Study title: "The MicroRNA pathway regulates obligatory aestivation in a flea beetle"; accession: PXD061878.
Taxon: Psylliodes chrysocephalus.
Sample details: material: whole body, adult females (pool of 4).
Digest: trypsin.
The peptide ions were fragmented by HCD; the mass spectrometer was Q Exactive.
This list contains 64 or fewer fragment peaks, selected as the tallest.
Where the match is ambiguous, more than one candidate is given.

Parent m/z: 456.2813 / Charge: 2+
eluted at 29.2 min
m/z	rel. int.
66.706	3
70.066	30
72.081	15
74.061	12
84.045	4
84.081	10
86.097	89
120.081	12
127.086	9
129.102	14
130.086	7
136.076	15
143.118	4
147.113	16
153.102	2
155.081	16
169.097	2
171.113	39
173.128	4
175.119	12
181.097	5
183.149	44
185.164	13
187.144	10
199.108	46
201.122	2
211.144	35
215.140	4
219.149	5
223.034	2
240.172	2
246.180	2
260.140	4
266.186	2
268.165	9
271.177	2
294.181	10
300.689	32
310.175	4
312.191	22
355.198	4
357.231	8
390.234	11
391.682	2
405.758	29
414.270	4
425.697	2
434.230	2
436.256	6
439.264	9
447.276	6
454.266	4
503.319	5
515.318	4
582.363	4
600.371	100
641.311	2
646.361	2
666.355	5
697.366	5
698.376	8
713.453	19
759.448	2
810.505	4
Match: TPLPIGSVK (0.99)
Elemental formula: C42H74N10O12; Monoisotopic mass: 910.5488 Da; Error: -0.8 ppm; Explained intensity: 76%; Backbone bonds with an ion: 7 of 8; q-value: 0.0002; Source protein: Uncharacterized protein (PSYICH_LOCUS4384, A0A9P0CR35); Species: Psylliodes chrysocephalus
Peak labels:
ion	m/z
y6	600.37
imm. L/I	86.10
b2	199.11
int PL-CO	183.15
a2	171.11
int PL	211.14
y6²⁺	300.69
imm. P	70.07
y8²⁺	405.76
b3	312.19
y7	713.45
y1	147.11
imm. V	72.08
y1-H2O	129.10
a1	74.06
y4	390.23
imm. K-NH3	84.08
b3-H2O	294.18
y7²⁺	357.23
y1-NH3	130.09
p-H2O²⁺	447.28
b2-H2O	181.10
y5	503.32
y6-H2O	582.36
int PIGS	355.20
y8	810.51
int PIGSV	454.27
y2	246.18
Probable co-eluting peptide: GPLMTPIGK (2+, m/z 457.26): b2 155.08, b3 268.17, y4 414.27, y5 515.32, y6 646.36, y7 759.45